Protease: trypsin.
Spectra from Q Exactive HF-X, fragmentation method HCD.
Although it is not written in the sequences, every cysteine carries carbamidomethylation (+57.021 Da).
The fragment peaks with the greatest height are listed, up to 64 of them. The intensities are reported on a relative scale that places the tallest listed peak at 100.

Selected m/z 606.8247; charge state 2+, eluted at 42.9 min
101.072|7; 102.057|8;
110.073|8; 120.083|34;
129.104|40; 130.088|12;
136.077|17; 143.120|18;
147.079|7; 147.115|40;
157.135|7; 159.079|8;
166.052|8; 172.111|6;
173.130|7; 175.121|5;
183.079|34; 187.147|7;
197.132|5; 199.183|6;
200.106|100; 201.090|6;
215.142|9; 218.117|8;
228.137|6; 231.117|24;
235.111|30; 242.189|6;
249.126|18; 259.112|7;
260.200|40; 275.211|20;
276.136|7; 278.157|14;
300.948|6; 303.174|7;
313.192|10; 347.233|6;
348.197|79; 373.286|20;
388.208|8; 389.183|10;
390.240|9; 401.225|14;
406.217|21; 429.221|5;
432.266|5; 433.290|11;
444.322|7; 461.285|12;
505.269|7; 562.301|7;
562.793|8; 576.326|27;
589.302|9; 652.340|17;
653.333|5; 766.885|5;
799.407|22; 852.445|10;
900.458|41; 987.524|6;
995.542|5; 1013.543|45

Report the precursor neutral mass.
The neutral mass is 1211.635 Da, from (m/z − 1.00728) × 2.

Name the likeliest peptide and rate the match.
1) AQLTFFDDKK - firm

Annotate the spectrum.
101.072 Q immonium
120.083 F immonium
129.104 y1-H2O
130.088 y1-NH3
147.115 y1
172.111 a2
183.079 b2-NH3
187.147 internal LT-CO
197.132 internal LT-H2O
200.106 b2
215.142 internal LT
231.117 internal TF-H2O
249.126 internal TF
275.211 y2
313.192 b3
390.240 y3
505.269 y4
562.301 y9-H2O²⁺
562.793 y9-NH3²⁺
652.340 y5
799.407 y6
900.458 y7
995.542 y8-H2O
1013.543 y8

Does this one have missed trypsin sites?
The peptide has 1, after K9.